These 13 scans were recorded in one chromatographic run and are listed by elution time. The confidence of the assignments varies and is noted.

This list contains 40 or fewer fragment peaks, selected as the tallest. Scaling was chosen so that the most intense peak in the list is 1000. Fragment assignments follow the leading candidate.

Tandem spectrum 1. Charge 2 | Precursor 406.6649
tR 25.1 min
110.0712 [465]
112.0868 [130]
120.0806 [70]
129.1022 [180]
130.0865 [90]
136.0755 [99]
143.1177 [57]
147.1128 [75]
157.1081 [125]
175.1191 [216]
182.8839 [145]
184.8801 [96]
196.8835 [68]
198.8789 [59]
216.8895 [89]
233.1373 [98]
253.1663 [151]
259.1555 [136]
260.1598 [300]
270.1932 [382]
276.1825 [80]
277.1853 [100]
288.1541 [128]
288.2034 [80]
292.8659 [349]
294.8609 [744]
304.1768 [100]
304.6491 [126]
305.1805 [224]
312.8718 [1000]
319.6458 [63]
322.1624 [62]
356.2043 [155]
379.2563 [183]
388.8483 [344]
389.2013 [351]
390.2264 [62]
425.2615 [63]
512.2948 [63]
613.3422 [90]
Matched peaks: nothing assigned
Best hit: not identified

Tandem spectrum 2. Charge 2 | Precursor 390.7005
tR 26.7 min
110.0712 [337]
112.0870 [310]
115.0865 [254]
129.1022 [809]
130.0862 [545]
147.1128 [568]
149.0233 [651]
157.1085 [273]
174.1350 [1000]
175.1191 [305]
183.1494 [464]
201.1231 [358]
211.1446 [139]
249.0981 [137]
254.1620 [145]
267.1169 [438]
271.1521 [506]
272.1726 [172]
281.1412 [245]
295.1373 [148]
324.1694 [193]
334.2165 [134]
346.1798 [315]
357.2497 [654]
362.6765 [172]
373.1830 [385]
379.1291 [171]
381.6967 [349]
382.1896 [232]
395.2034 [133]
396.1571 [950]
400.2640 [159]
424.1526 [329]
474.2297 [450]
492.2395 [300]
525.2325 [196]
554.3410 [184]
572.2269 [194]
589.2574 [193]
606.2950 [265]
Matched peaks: nothing assigned
Best hit: unassigned

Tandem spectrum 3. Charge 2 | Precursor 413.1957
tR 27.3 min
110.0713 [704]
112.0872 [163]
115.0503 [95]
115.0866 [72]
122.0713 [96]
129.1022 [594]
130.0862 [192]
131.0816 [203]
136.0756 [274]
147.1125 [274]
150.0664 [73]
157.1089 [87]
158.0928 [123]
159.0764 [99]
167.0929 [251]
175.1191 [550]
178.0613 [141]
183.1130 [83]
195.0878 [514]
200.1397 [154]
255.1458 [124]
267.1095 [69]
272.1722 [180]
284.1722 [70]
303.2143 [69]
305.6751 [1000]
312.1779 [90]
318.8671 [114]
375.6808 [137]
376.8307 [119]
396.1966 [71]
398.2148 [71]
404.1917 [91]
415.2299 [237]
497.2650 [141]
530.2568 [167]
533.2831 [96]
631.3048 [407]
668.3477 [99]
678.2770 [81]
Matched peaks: nothing assigned
Best hit: not identified

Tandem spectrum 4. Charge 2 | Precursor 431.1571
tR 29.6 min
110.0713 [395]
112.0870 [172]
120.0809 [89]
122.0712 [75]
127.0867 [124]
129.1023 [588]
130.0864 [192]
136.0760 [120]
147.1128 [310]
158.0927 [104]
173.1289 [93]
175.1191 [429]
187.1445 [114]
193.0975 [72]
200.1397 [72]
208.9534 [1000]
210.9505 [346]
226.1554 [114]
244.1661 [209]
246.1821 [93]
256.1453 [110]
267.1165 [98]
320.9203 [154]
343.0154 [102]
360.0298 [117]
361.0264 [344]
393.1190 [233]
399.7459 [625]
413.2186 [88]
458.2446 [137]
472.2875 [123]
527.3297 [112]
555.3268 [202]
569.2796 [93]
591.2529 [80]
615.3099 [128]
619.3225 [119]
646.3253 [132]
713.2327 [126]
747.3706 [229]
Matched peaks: nothing assigned
Best hit: no confident match

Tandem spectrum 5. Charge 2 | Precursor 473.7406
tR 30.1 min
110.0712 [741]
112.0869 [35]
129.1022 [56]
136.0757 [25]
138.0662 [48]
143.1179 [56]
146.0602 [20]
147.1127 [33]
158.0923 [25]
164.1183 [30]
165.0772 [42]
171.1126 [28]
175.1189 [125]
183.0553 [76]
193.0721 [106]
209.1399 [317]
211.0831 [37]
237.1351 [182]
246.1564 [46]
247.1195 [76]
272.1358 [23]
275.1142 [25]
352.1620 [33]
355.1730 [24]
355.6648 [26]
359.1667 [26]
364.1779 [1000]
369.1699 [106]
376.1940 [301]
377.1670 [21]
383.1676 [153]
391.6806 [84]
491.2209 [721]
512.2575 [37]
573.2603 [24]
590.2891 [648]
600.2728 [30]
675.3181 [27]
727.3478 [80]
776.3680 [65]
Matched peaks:
mz,ion
110.0712,H immonium
112.0869,R-NH3 immonium
136.0757,Y immonium
143.1179,a2
158.0923,y1-NH3
171.1126,b2
175.1189,y1
512.2575,y4
675.3181,y5
776.3680,y6
Best hit: AVTYAHER
Match confidence: fair

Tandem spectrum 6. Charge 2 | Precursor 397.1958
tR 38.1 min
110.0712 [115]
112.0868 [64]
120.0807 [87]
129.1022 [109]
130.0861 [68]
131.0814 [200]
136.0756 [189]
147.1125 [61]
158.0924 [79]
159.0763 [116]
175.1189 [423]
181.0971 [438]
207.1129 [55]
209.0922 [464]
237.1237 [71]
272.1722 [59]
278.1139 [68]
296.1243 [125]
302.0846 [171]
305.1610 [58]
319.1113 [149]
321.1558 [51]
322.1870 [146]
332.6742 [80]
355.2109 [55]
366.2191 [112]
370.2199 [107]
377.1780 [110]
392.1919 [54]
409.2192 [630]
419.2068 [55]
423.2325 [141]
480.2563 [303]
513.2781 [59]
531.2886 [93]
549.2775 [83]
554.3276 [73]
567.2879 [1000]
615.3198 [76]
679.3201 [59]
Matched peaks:
mz,ion
112.0868,R-NH3 immonium
120.0807,F immonium
131.0814,internal-SA-CO
158.0924,y1-NH3
159.0763,internal-SA
175.1189,y1
209.0922,b2-H2O
296.1243,b3-H2O
305.1610,y2-NH3
322.1870,y2
332.6742,y6^2
392.1919,y3-NH3
409.2192,y3
480.2563,y4
549.2775,y5-H2O
567.2879,y5
Best hit: EPSASFR
Match confidence: firm
PTMs: none
Molecular formula: C34H52N10O12
Precursor mass error: +0.5 ppm
From protein: Pyruvate:ferredoxin oxidoreductase (nifJ, A0A857DFJ8)

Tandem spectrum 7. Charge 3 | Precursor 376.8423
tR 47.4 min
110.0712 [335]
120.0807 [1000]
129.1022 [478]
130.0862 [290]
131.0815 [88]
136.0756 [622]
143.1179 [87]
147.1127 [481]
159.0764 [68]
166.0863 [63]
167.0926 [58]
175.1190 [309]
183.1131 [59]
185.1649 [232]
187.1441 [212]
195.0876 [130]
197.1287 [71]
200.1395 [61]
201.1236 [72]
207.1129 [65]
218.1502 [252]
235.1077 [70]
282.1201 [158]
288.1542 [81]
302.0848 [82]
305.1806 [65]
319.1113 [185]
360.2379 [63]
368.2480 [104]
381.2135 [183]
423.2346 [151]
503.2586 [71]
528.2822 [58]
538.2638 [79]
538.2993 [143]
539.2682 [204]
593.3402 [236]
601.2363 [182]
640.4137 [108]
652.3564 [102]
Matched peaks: nothing assigned
Best hit: no reliable match

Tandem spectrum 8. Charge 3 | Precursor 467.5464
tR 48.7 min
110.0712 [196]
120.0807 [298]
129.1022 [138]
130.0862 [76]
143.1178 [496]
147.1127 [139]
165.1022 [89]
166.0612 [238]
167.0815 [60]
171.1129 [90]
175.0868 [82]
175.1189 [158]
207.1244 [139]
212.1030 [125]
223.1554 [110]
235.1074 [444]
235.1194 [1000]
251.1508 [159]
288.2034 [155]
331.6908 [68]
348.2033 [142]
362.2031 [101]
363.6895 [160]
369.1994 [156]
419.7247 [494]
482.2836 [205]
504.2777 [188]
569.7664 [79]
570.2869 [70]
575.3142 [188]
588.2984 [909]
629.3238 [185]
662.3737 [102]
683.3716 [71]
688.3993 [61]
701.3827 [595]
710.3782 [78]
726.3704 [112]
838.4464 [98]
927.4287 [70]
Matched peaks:
mz,ion
110.0712,H immonium
120.0807,F immonium
129.1022,y1-H2O
130.0862,y1-NH3
147.1127,y1
235.1074,a2
569.7664,y9^2
927.4287,y7
Best hit: DFPNAEEHWQK
Match confidence: fair

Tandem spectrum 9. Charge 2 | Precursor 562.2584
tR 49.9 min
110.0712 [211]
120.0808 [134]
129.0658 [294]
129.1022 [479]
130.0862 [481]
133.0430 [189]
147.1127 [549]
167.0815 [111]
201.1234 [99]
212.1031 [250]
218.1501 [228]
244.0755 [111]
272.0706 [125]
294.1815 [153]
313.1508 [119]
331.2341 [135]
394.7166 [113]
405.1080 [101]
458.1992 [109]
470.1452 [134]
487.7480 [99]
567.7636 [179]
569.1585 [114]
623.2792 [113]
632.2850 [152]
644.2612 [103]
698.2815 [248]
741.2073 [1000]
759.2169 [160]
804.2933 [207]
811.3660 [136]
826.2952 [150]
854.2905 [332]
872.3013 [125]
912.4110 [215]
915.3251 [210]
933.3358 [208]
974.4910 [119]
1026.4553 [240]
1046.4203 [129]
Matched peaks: nothing assigned
Best hit: unknown

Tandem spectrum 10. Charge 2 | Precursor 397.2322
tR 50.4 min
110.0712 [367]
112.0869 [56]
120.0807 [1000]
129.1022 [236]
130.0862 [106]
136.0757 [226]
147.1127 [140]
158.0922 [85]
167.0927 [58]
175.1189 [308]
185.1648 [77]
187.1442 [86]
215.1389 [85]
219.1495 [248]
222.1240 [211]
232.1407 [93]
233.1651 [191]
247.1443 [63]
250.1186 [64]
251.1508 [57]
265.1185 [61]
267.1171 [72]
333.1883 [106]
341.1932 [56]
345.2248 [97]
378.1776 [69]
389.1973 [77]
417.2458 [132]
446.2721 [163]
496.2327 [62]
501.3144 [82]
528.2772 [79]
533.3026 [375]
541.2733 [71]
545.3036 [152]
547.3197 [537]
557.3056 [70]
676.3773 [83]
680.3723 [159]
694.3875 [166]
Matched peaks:
mz,ion
112.0869,R-NH3 immonium
120.0807,F immonium
158.0922,y1-NH3
175.1189,y1
232.1407,y2
233.1651,a2
345.2248,y3
446.2721,y4
533.3026,y5
680.3723,y6
Best hit: IFSTLGR
Match confidence: good
PTMs: none
Molecular formula: C36H60N10O10
Precursor mass error: +0.6 ppm

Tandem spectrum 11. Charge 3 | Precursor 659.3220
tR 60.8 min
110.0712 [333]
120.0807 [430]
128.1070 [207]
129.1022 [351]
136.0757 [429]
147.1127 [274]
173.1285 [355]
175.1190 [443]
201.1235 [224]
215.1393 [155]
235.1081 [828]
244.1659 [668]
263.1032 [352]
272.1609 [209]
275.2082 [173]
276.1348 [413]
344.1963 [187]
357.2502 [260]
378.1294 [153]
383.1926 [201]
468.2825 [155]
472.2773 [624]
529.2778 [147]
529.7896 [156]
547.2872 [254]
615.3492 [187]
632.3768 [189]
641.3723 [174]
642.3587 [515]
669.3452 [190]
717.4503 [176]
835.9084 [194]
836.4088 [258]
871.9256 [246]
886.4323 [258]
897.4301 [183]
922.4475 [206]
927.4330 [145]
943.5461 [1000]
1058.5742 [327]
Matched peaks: nothing assigned
Best hit: none found

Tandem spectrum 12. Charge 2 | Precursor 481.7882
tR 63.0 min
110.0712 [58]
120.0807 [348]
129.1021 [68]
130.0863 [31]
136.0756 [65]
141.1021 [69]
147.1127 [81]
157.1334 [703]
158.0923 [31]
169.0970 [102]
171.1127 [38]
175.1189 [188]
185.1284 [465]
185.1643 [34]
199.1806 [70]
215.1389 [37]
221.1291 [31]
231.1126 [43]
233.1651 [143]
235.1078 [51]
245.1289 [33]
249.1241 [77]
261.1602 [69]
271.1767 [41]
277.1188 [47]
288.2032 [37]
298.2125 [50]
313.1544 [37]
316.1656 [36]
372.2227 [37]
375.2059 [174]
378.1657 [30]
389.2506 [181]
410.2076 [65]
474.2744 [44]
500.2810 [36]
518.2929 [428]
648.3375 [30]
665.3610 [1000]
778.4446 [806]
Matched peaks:
mz,ion
120.0807,F immonium
157.1334,a2
158.0923,y1-NH3
175.1189,y1
185.1284,b2
215.1389,internal-TI
233.1651,internal-LF-CO
249.1241,internal-FE-CO
261.1602,internal-LF
271.1767,y2-NH3
277.1188,internal-FE
288.2032,y2
298.2125,b3
372.2227,y3-NH3
378.1657,internal-FET
389.2506,y3
500.2810,y4-H2O
518.2929,y4
648.3375,y5-NH3
665.3610,y5
778.4446,y6
Best hit: ALLFETIR
Match confidence: firm
PTMs: none
Molecular formula: C45H75N11O12
Precursor mass error: +2.3 ppm
From protein: Isoprenyl transferase (GQ588_05850, A0A857DJ46)

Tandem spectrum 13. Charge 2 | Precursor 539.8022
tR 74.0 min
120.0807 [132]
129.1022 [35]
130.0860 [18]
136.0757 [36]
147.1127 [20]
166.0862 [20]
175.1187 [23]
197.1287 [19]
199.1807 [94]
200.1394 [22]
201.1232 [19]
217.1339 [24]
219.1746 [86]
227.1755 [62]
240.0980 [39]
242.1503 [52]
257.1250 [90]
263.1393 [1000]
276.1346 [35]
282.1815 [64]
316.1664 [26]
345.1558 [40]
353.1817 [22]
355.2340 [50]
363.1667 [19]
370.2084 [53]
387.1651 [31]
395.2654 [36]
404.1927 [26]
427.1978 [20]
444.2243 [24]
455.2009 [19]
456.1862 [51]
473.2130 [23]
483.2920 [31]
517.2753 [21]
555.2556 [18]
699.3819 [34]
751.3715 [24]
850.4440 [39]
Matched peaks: nothing assigned
Best hit: unknown

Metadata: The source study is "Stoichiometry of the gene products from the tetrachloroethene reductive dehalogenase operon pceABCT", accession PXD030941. In terms of species, the sample is from Dehalobacter restrictus. Enzyme used for proteolysis: trypsin. The spectra come from Orbitrap Exploris 480, and fragmentation was by HCD.